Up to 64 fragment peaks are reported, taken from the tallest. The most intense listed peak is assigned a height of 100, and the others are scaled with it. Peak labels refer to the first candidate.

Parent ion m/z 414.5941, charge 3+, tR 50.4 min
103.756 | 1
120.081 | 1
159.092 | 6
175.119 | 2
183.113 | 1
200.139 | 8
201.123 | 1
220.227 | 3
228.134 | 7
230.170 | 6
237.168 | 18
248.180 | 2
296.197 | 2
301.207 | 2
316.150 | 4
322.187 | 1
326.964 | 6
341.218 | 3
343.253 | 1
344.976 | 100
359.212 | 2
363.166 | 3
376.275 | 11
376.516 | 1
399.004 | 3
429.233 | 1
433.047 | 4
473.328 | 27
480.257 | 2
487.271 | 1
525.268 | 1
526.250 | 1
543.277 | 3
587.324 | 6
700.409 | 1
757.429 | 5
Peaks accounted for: y1 376.275 | y2 473.328 | y2(2+) 237.168 | b2 228.134 | b3 341.218 | b5 543.277 | b5-H2O 525.268 | b5-NH3 526.250 | a2 200.139 | internal-LSD 316.150 | internal-ILSD 429.233 | whole tag 230.170
Plausible peptides:
#1 NILSDLLPK(+229.16) [99%]
Modifications: a TMT 6/10/11-plex tag on K9; Elemental formula: C54[13C]4H101N12[15N]O16; Monoisotopic mass: 1240.7594 Da; Share of listed intensity explained: 37%; Protein: Triosephosphate isomerase (tpiA, A0ABX6NBZ8); Taxon: Oceanidesulfovibrio marinus; Observed mass: 1240.760 Da

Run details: The analysed material came from Oceanidesulfovibrio marinus. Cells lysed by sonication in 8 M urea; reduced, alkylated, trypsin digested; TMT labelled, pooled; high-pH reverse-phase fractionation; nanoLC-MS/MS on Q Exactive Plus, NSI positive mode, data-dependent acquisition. The protease here was trypsin. Mass spectrometer Q Exactive Plus, fragmentation HCD.